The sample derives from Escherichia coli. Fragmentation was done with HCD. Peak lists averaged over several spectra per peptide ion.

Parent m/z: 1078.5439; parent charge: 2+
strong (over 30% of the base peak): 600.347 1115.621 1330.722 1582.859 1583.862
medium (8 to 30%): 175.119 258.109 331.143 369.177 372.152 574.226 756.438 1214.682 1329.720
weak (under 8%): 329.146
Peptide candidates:
- MAQENPGVDVPVYGVPINTR (favoured)
- MAQENPGVN[+0.9840]VPVYGVPINTR (outside chance)
Marked peaks (best match):
  175.119 y1
  258.109 internal QE
  329.146 internal AQE
  331.143 b3
  369.177 internal PGVD
  372.152 internal QEN
  574.226 b5
  600.347 y5
  756.438 y7
  1115.621 y10
  1214.682 y11
  1329.720 y12
  1330.722 y12 13C
  1582.859 y15
  1583.862 y15 13C